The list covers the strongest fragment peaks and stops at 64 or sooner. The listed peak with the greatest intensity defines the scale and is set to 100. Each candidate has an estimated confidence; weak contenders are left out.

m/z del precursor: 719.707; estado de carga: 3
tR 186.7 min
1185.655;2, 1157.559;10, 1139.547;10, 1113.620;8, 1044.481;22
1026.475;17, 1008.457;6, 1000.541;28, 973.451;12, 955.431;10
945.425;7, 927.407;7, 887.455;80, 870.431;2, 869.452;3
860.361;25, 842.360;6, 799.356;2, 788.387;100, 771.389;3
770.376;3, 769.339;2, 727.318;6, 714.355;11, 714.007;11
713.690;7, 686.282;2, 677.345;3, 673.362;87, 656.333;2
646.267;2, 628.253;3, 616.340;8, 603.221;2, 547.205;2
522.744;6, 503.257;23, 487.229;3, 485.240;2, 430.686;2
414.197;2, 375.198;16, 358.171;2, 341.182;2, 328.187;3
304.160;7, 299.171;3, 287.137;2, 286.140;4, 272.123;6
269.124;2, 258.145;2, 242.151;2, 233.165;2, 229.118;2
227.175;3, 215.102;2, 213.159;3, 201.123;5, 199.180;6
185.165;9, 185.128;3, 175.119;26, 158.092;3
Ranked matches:
#1 VGTTGDDVDLALLVDGLQAER 98%
Modifications: none
Backbone bonds with an ion: 14 of 20
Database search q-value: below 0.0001
Protein: Bifunctional enzyme CysN/CysC (cysNC, O50274)
Position in protein: 66-86
Species: Pseudomonas aeruginosa
Identified fragments: {"y7": 788.387, "y6": 673.362, "y8": 887.455, "y9": 1000.541, "y1": 175.119, "b9": 860.361, "y4": 503.257, "b11": 1044.481, "b11-H2O": 1026.475, "y3": 375.198, "b10": 973.451, "b12-H2O": 1139.547, "b10-H2O": 955.431, "b12": 1157.559, "LV-CO internal": 185.165, "y10": 1113.620, "y5": 616.340, "y2": 304.160, "VDG internal": 272.123, "LL-CO internal": 199.180, "b8-H2O": 727.318, "DL-CO internal": 201.123, "DGL internal": 286.140, "y8-H2O": 869.452, "LL internal": 227.175, "VDL internal": 328.187, "GLQ internal": 299.171, "y7-H2O": 770.376, "LA internal": 185.128, "y1-NH3": 158.092, "LV internal": 213.159, "b7-H2O": 628.253, "y8-NH3": 870.431, "b3": 258.145, "y6-NH3": 656.333, "b4-H2O": 341.182, "DGLQ internal": 414.197, "DL internal": 229.118, "b7": 646.267, "y3-NH3": 358.171, "DV internal": 215.102, "y2-NH3": 287.137, "LQ internal": 242.151}

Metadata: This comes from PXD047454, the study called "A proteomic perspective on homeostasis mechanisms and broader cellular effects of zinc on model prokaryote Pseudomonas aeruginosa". The specimen is from Pseudomonas aeruginosa PAO1. Experimental condition: material: cells; medium: M9 minimal medium; time: 16 h (mid-log phase). The sample was digested using trypsin. Measured on Q Exactive.